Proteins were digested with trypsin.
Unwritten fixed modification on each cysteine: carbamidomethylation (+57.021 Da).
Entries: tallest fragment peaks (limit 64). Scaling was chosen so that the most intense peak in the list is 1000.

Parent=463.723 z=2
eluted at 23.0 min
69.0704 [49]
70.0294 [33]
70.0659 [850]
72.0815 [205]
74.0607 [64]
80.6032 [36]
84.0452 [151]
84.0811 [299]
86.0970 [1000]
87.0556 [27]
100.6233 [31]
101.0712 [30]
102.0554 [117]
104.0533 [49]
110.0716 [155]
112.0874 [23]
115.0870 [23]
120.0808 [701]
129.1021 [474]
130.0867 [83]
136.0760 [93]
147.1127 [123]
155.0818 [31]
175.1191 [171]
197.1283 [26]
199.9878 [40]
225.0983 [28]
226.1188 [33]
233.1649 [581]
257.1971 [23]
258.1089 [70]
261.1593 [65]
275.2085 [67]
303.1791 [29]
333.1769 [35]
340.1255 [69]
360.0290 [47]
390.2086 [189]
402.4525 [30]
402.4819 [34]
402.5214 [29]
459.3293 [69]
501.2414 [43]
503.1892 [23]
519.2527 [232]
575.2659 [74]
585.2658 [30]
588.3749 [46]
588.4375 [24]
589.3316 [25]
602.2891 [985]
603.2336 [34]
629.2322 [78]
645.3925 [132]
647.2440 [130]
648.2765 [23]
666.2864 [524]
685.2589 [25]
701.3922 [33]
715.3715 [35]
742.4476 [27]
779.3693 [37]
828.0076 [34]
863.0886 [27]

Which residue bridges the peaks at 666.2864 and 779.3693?
The match is leucine or isoleucine (L/I): gap 113.0829, residue mass 113.0841.

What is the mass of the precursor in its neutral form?
The neutral mass is 925.431 Da, from (m/z − 1.00728) × 2.

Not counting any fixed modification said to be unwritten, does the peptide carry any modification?
Yep: oxidation on M3.

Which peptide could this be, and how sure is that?
FIM(+15.99)ESGAR
Posterior probability: 99%
Runners-up: n/a

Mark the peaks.
175.1191 y1
303.1791 y3
390.2086 y4
519.2527 y5
666.2864 y6
779.3693 y7
261.1593 b2
501.2414 y5-H2O
602.2891 y6-CH4SO
648.2765 y6-H2O
715.3715 y7-CH4SO
233.1649 a2
84.0452 Imm-E-H2O
86.0970 Imm-L/I
102.0554 Imm-E
104.0533 Imm-M
112.0874 Imm-R-NH3
120.0808 Imm-F

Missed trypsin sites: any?
No.

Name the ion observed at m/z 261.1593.
You are looking at b2 at m/z 261.1593, which corresponds to the first 2 residues (FI), charge 1+.

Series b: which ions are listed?
b2.

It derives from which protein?
40S ribosomal protein S3 (C4Q4Q6), residues 127 to 134.